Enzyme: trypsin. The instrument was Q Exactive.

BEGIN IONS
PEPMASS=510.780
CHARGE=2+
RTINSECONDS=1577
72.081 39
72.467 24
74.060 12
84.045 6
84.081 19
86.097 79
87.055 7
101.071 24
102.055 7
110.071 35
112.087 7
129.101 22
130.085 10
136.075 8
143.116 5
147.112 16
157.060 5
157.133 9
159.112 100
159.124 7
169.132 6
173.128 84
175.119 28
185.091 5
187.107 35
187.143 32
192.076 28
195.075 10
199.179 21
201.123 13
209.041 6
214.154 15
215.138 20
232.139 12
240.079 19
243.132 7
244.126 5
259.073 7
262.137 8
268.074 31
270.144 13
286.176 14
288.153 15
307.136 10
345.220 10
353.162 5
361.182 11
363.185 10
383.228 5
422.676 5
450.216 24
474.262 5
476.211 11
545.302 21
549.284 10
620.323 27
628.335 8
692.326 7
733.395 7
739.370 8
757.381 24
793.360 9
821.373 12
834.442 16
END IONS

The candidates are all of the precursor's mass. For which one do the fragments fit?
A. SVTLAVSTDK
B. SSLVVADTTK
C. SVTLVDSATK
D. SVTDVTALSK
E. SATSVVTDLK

A. Compare the matched b and y ions: 10 for A, 3 for B, 6 for C, 5 for D and 2 for E.

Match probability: 0.99
Ion assignments: {"y1": 147.11, "y2": 262.14, "y3": 363.19, "y4": 450.22, "y5": 549.28, "y6": 620.32, "y7": 733.40, "y8": 834.44, "b2": 187.11, "b3": 288.15, "y1-H2O": 129.10, "y1-NH3": 130.09, "y2-H2O": 244.13, "b3-H2O": 270.14, "b4-H2O": 383.23, "a2": 159.11, "int TLA": 286.18, "imm V": 72.08, "imm T": 74.06, "imm K-NH3": 84.08, "imm L/I": 86.10}
Likely interfering peptide: SIEM(+15.99)AEGLR, 2+, precursor 511.25. Ions: y1 175.12, b2 201.12, y3 345.22, y4 474.26, y5 545.30, y7 821.37